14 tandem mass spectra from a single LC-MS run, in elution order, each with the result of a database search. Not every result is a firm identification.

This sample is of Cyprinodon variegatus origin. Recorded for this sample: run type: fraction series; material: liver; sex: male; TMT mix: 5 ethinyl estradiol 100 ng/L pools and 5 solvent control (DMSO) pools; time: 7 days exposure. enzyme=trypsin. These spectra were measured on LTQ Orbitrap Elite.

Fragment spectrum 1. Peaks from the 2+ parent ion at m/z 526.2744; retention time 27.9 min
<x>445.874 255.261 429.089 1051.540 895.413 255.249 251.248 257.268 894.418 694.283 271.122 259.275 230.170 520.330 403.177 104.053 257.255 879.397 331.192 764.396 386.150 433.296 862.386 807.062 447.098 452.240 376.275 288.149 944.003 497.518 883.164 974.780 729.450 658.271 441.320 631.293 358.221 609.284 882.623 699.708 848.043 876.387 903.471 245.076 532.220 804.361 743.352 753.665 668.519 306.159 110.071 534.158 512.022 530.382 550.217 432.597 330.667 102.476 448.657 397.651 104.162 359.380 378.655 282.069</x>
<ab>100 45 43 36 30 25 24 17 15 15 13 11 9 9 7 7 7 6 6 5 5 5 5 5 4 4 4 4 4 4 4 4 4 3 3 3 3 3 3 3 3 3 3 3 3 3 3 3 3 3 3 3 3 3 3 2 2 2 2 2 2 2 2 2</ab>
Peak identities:
ion	m/z
M immonium	104.053
whole tag	230.170
b2-NH3	271.122
b2	288.149
y1	376.275
b3-NH3	386.150
b3	403.177
y2	433.296
y6-NH3++	452.240
y3	520.330
b4	532.220
y5	764.396
y6-NH3	903.471
precursor	1051.540
What it could be: {"MRDESGK[TMT6plex]": 0.70, "something unlisted": 0.30}

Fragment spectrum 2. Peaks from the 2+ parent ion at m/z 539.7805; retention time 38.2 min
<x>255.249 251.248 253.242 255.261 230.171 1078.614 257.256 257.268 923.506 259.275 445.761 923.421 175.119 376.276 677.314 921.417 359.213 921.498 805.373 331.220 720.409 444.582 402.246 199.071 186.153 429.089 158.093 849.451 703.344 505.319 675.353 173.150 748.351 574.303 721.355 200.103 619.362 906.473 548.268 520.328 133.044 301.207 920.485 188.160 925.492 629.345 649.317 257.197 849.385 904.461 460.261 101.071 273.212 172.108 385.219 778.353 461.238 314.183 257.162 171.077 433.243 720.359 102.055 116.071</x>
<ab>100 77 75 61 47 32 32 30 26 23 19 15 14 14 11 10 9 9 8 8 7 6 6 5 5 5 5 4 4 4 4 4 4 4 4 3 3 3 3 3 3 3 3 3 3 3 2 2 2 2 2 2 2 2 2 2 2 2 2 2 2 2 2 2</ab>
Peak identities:
ion	m/z
E immonium	102.055
C(cam) immonium	133.044
y1-NH3	158.093
y1	175.119
whole tag	230.171
y2-NH3	257.162
a1	273.212
b1	301.207
y3-NH3	314.183
y4-NH3	385.219
y4	402.246
a2	433.243
b2	461.238
b3	548.268
a4	649.317
b4	677.314
a5	720.359
b5	748.351
y7	778.353
b6	805.373
What it could be: {"[TMT6plex]-AC[Carbamidomethyl]SEAGVR": 0.90}
Cleavage: one end was not made by the enzyme

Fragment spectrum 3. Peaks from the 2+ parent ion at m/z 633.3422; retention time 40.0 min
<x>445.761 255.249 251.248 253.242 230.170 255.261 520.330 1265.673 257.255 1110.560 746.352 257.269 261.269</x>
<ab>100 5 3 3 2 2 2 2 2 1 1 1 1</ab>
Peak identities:
ion	m/z
whole tag	230.170
y3	520.330
b5	746.352
precursor	1265.673
What it could be: {"[TMT6plex]-SAQDN[Deamidated]GSK[TMT6plex]": 0.45, "something unlisted": 0.55}

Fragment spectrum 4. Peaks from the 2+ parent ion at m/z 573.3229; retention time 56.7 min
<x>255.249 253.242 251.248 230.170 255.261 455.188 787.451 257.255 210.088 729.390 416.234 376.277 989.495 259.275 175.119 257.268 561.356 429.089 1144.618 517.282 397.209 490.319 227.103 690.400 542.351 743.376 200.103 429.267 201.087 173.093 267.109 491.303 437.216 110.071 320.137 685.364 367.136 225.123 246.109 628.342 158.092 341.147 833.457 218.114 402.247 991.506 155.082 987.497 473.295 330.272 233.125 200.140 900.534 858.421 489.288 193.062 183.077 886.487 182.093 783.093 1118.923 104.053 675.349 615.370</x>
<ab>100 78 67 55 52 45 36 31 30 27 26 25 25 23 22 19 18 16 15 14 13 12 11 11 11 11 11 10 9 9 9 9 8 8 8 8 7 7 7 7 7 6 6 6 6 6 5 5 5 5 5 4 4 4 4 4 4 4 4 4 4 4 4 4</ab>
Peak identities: nothing assigned
What it could be: no confident match

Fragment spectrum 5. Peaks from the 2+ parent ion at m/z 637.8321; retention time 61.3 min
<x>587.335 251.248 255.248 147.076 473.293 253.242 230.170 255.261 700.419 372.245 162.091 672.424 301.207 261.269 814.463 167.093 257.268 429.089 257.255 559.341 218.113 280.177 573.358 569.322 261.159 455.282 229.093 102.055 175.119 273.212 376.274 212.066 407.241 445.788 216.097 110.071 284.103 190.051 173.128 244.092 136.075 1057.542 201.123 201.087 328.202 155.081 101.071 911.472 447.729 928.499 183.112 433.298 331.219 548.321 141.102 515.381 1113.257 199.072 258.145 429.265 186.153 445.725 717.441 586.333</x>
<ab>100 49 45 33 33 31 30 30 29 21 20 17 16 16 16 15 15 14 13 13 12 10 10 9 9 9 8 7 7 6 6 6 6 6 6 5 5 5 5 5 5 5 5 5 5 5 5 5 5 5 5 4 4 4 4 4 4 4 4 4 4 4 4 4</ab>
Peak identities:
ion	m/z
Q immonium	101.071
E immonium	102.055
y1	147.076
y2-NH3	201.087
y2	218.113
whole tag	230.170
a1	273.212
b1	301.207
b2	372.245
b3-H2O	455.282
b3	473.293
a4	559.341
b4-H2O	569.322
b4	587.335
a5	672.424
b5	700.419
b6	814.463
b7-NH3	911.472
b7	928.499
b8	1057.542
What it could be: {"[TMT6plex]-AATNINNEAQ": 0.99}
From protein: Amine oxidase (A0A3Q2EIN7) | Cleavage: one end was not made by the enzyme

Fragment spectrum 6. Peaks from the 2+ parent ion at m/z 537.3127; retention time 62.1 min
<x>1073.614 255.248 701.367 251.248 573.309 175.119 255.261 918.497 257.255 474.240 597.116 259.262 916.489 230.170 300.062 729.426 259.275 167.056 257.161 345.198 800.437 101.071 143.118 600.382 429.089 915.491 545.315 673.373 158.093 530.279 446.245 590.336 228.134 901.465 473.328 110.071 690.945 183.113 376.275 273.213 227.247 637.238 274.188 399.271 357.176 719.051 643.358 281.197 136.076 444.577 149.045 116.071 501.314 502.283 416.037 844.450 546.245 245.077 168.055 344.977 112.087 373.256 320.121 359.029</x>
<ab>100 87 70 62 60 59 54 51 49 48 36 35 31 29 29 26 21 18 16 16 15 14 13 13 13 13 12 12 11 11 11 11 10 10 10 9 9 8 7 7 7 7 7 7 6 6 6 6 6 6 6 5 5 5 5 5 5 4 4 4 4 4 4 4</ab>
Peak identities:
ion	m/z
Q immonium	101.071
R-NH3 immonium	112.087
y1-NH3	158.093
y1	175.119
whole tag	230.170
y2-NH3	257.161
y2	274.188
b1	345.198
int EVQ	357.176
y3	373.256
a2	446.245
b2	474.240
y4	501.314
a3	545.315
b3	573.309
y5	600.382
a4	673.373
b4	701.367
y6	729.426
b5	800.437
precursor	1073.614
What it could be: {"[TMT6plex]-DEVQVVR": 0.99}
From protein: Ribosomal protein L26 (A0A3Q2CYI7) | Cleavage: one end was not made by the enzyme

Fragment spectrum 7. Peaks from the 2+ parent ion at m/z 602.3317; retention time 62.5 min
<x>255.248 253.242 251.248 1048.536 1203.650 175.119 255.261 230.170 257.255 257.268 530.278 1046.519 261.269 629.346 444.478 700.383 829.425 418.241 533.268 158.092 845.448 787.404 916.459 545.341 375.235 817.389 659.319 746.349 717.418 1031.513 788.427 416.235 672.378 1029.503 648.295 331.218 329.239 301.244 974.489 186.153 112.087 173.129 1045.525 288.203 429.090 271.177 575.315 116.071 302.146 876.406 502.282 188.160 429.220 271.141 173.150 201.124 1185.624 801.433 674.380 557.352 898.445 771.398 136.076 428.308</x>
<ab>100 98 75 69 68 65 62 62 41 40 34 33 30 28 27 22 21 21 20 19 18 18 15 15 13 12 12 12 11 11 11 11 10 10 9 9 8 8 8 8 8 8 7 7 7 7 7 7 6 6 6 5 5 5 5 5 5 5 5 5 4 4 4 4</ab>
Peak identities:
ion	m/z
R-NH3 immonium	112.087
y1-NH3	158.092
y1	175.119
whole tag	230.170
int GNV	271.141
y2-NH3	271.177
y2	288.203
a1	331.218
y3	375.235
b2	416.235
a3	502.282
b3	530.278
y5	575.315
b4	629.346
y6	674.380
b5	700.383
y7-NH3	771.398
y7	788.427
a6	801.433
b6	829.425
y8	845.448
b7-H2O	898.445
b7	916.459
precursor	1203.650
What it could be: {"[TMT6plex]-EGNVAESIR": 0.99}
From protein: UDP-glucose 4-epimerase (A0A3Q2FNY4) | Cleavage: one end was not made by the enzyme

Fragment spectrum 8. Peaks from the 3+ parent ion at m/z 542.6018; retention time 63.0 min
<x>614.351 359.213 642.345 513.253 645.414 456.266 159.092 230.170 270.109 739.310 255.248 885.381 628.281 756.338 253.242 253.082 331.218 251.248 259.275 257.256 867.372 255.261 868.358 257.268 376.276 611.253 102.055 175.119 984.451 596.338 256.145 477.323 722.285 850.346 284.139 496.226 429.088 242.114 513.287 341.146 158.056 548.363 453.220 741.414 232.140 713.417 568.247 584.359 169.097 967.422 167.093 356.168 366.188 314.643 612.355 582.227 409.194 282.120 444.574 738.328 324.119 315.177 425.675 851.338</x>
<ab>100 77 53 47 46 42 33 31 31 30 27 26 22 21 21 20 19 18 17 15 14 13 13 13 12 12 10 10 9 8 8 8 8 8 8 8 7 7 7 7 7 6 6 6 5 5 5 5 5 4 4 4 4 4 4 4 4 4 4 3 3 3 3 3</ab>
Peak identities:
ion	m/z
E immonium	102.055
W immonium	159.092
y1	175.119
whole tag	230.170
y2	232.140
int PW-CO	256.145
int SH[Carbamidomethyl]	282.120
int PW	284.139
y5++	314.643
a1	331.218
b1	359.213
y3-NH3	409.194
b2	456.266
y4-NH3	496.226
y4	513.253
y5-NH3	611.253
a3	614.351
y5	628.281
b3	642.345
a4	713.417
y6-H2O	738.328
y6-NH3	739.310
b4	741.414
y6	756.338
y7-H2O	867.372
y7-NH3	868.358
y7	885.381
y8-NH3	967.422
y8	984.451
What it could be: {"[TMT6plex]-EPWVEQDSH[Carbamidomethyl]GR": 0.75, "something unlisted": 0.25}

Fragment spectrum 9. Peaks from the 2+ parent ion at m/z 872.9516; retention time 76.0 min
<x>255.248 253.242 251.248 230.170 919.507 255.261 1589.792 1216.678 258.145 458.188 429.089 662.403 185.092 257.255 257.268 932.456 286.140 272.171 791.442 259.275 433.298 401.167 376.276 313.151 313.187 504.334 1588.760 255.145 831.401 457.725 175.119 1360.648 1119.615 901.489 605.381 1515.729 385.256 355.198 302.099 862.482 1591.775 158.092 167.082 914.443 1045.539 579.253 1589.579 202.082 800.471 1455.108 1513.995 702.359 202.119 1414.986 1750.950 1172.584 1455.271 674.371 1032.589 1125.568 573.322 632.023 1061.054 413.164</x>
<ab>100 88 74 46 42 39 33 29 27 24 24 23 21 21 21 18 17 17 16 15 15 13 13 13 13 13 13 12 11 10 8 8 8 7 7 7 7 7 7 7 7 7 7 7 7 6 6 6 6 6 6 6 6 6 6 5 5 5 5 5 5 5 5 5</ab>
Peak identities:
ion	m/z
y1-NH3	158.092
y1	175.119
whole tag	230.170
y2-NH3	255.145
y2	272.171
y3	385.256
b4	573.322
a5	674.371
b5	702.359
b6	831.401
b7-H2O	914.443
b7	932.456
b8	1045.539
y10	1172.584
b11	1360.648
What it could be: {"[TMT6plex]-GGTQEETLNSNIPR": 0.85, "something unlisted": 0.15}
From protein: Complement C3-like (A0A3Q2EAS2)

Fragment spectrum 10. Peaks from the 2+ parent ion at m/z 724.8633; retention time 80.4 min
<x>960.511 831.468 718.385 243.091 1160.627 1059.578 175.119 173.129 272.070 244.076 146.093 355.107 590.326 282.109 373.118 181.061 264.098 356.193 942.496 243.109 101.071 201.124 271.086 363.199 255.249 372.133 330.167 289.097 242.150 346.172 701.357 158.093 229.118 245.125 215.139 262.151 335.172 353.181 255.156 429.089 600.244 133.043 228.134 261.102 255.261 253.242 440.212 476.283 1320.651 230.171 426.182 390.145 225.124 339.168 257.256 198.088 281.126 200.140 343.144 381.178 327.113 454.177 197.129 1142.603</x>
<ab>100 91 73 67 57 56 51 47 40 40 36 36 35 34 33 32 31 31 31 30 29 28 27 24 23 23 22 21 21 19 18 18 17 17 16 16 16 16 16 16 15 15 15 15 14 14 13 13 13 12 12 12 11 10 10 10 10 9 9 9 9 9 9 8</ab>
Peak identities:
ion	m/z
a1	101.071
C(cam) immonium	133.043
y1-NH3	158.093
int TV-CO	173.129
y1	175.119
int LT-H2O	197.129
int NL-CO	200.140
int TV	201.124
int LT	215.139
int NL	228.134
int VE	229.118
int IQ	242.150
int QN	243.109
y2-NH3	245.125
a2	261.102
y2	262.151
b2-H2O	271.086
b2-NH3	272.070
b2	289.097
int TVE	330.167
y3-NH3	346.172
int IQN	356.193
y3	363.199
b3-H2O	372.133
b3-NH3	373.118
b3	390.145
y4	476.283
y5	590.326
b5-H2O	600.244
y6-NH3	701.357
y6	718.385
y7	831.468
y8-H2O	942.496
y8	960.511
y9	1059.578
y10	1160.627
y11	1320.651
What it could be: {"QC[Carbamidomethyl]TVEIQNLTSR": 0.99}
From protein: DELTA-stichotoxin-Hmg2b-like (A0A3Q2CMT3)

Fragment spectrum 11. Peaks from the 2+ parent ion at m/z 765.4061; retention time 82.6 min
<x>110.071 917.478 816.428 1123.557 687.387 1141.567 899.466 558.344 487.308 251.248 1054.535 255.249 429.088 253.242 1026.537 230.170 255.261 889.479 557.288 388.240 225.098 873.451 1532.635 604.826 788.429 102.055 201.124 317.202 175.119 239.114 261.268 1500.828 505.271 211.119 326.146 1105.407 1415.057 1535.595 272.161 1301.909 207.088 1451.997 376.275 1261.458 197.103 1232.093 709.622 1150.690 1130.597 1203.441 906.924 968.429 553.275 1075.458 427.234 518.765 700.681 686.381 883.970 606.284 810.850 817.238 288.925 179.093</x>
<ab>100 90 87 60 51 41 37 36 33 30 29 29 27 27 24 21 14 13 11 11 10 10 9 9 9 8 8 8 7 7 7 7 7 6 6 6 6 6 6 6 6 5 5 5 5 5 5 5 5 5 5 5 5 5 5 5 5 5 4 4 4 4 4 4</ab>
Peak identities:
ion	m/z
E immonium	102.055
H immonium	110.071
int HS-CO	197.103
int SL	201.124
int HS-H2O	207.088
int TH-CO	211.119
int HS	225.098
whole tag	230.170
int TH	239.114
int SLA	272.161
b1	317.202
int THS	326.146
b2	388.240
b3	487.308
b8-H2O++	518.765
b4	558.344
b5	687.387
a6	788.429
b6	816.428
a7	889.479
b7-H2O	899.466
b7	917.478
a8	1026.537
b8	1054.535
b9-H2O	1123.557
b9	1141.567
What it could be: {"[TMT6plex]-SAVAEETHSLAVS": 0.99}
From protein: Microsomal triglyceride transfer protein (A0A3Q2CVG4) | Cleavage: one end was not made by the enzyme

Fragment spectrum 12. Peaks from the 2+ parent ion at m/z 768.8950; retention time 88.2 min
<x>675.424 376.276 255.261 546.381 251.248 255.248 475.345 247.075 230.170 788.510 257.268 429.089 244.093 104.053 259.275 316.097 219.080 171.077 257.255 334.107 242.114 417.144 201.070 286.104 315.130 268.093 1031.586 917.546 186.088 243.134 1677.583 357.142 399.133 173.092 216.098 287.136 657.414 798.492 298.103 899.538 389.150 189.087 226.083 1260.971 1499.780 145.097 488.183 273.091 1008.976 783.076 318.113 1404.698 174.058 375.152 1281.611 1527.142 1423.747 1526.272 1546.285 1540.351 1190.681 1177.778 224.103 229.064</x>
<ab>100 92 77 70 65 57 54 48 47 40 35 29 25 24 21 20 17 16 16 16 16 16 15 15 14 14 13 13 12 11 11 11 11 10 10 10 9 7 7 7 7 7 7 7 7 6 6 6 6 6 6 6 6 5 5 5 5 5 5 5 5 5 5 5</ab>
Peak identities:
ion	m/z
M immonium	104.053
int TA-CO	145.097
int ST-H2O	171.077
int TA	173.092
int AN	186.088
int ST	189.087
int NE-CO	216.098
a2	219.080
int NE-H2O	226.083
b2-H2O	229.064
whole tag	230.170
int EI	243.134
int NE	244.093
b2	247.075
int TAN	287.136
int ANE	315.130
b3-H2O	316.097
b3	334.107
int DSTA	375.152
y1	376.276
b4-H2O	417.144
y2	475.345
b5-H2O	488.183
y3	546.381
y4-H2O	657.414
y4	675.424
y5	788.510
y6-H2O	899.538
y6	917.546
y7	1031.586
What it could be: {"MDSTANEIEAVK[TMT6plex]": 0.99}
From protein: Protein disulfide-isomerase (A0A3Q2CL87)

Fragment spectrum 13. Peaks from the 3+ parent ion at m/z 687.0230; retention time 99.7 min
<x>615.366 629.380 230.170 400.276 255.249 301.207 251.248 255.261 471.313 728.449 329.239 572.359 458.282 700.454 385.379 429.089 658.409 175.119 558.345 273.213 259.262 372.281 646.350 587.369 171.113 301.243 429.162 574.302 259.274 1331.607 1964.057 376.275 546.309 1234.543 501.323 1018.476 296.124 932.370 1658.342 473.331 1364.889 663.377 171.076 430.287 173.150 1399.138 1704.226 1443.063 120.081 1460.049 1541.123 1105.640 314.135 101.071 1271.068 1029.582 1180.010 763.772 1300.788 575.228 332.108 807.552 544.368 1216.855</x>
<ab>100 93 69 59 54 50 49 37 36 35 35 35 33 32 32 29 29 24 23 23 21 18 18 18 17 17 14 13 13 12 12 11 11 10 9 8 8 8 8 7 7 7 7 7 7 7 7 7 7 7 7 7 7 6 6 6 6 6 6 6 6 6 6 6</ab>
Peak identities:
ion	m/z
Q immonium	101.071
y1	175.119
whole tag	230.170
int PTD-H2O	296.124
a1	301.243
int PTD	314.135
b1	329.239
int TDD	332.108
a2	372.281
b2	400.276
int PTDD	429.162
a3	473.331
b3	501.323
b4	558.345
a5	587.369
b5	615.366
y6	646.350
a6	700.454
b6	728.449
y9	1018.476
y11	1234.543
y12	1331.607
What it could be: {"[TMT6plex]-VATGGIPTDDEQATGLER": 0.99}
From protein: Cytochrome c oxidase subunit 5B, mitochondrial (A0A3Q2CEI9) | Cleavage: one end was not made by the enzyme

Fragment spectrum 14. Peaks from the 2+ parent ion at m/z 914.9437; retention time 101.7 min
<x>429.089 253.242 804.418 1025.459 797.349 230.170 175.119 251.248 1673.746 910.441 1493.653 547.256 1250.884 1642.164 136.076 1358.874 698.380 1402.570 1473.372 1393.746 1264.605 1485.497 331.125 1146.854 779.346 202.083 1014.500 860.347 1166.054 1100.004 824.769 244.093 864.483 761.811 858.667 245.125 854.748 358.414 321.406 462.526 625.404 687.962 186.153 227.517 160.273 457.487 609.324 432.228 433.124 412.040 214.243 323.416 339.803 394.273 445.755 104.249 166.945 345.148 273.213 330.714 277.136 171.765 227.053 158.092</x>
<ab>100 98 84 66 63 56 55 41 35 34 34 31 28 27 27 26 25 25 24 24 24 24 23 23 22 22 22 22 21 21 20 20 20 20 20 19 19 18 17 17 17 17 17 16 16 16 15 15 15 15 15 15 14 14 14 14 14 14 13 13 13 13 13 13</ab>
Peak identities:
ion	m/z
Y immonium	136.076
y1-NH3	158.092
y1	175.119
whole tag	230.170
y2-NH3	245.125
int SNE	331.125
b2	432.228
b3	547.256
b5-H2O	779.346
b5	797.349
y7	804.418
b6	910.441
b7	1025.459
y11-H2O	1264.605
What it could be: {"[TMT6plex]-SDDSYLDSNEIVSR": 0.80, "something unlisted": 0.20}